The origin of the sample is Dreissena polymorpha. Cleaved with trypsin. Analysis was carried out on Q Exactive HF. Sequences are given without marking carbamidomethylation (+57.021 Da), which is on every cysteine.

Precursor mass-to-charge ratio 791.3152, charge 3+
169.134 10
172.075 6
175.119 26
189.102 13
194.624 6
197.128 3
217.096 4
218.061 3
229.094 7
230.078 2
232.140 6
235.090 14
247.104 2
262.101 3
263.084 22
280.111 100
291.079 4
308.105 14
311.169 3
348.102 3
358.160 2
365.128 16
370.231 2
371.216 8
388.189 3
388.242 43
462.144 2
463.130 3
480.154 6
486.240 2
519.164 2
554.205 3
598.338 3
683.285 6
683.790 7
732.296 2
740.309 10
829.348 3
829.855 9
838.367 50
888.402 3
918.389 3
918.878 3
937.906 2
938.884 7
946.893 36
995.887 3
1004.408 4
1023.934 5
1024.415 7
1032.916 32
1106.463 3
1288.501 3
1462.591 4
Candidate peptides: {"CFGDGCPVNGCNECEIDGRR": "high"}
Molecular formula: C91H142N32O35S4 | Theoretical neutral mass: 2370.9198 Da | Bond coverage: 9 of 19 | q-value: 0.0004 | From protein: Uncharacterized protein (DPMN_031324, A0A9D4RH80) | Position in protein: 2003-2022 | Protein's organism: Dreissena polymorpha | Precursor neutral mass: 2370.924 Da
Peak labels: {"280.111": "a2", "838.367": "y14²⁺", "388.242": "y3", "946.893": "y16²⁺", "1032.916": "y18²⁺", "175.119": "y1", "365.128": "b3", "308.105": "b2", "740.309": "y12²⁺", "169.134": "int PV-CO", "829.855": "y14-NH3²⁺", "371.216": "y3-NH3", "683.790": "y11²⁺ iso1", "480.154": "b4", "194.624": "y3²⁺", "683.285": "y11²⁺", "1004.408": "y17²⁺", "1462.591": "y12-NH3", "918.389": "y15²⁺", "995.887": "y17-NH3²⁺", "197.128": "int PV", "888.402": "y7-NH3", "311.169": "int PVN", "598.338": "y5-H2O", "218.061": "int GC", "370.231": "y3-H2O", "230.078": "int GDG", "519.164": "b5-H2O", "358.160": "int EID", "486.240": "y4-NH3", "462.144": "b4-H2O"}